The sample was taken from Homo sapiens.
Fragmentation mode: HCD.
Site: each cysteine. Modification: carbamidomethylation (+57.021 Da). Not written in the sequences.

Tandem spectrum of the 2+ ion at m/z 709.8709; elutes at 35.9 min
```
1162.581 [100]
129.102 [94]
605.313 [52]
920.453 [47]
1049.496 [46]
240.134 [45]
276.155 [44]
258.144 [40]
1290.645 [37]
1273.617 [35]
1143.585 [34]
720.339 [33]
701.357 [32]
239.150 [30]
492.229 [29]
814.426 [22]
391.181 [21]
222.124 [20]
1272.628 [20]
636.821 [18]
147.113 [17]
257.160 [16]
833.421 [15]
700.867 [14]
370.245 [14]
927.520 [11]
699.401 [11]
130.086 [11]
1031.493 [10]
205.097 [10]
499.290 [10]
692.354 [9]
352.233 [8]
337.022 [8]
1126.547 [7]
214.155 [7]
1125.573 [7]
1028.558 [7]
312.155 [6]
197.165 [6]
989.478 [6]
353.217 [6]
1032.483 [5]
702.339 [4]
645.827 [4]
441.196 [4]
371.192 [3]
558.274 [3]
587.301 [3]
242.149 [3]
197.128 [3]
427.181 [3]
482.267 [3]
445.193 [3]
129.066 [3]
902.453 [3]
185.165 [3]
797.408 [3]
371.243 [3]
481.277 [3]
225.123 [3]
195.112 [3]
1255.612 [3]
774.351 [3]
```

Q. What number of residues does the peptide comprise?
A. It has 12 residues.

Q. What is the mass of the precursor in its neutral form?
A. Computed: 1417.727 Da. Method: (m/z − 1.00728) × 2.

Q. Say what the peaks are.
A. 147.11: y1, 276.16: y2, 391.18: y3, 492.23: y4, 605.31: y5, 720.34: y6, 833.42: y7, 920.45: y8, 1049.50: y9, 1162.58: y10, 1290.65: y11, 645.83: y11 2+, 257.16: b2, 370.25: b3, 499.29: b4, 699.40: b6, 814.43: b7, 927.52: b8, 1028.56: b9, 1143.59: b10, 1272.63: b11, 636.82: b11 2+, 129.10: y1-H2O, 130.09: y1-NH3, 258.14: y2-H2O, 587.30: y5-H2O, 902.45: y8-H2O, 1031.49: y9-H2O, 1273.62: y11-NH3, 239.15: b2-H2O, 240.13: b2-NH3, 352.23: b3-H2O, 353.22: b3-NH3, 481.28: b4-H2O, 797.41: b7-NH3, 1125.57: b10-H2O, 1255.61: b11-NH3, 700.87: p-H2O 2+, 701.36: p-NH3 2+, 214.16: internal-QL-CO, 242.15: internal-QL, 371.19: internal-QLE, 445.19: internal-ESLD

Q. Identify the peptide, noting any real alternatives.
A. KQLESLDLTDEK
ID confidence: 99%

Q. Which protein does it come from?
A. Protein FAM118B (FAM118B, Q9BPY3), residues 177 to 188.

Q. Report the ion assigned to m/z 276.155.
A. The ion y2 accounts for m/z 276.155: the last 2 residues (EK), charge 1+.

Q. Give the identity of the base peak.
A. The ion observed at m/z 1162.581 is y10. It represents the last 10 residues (LESLDLTDEK), charge 1+.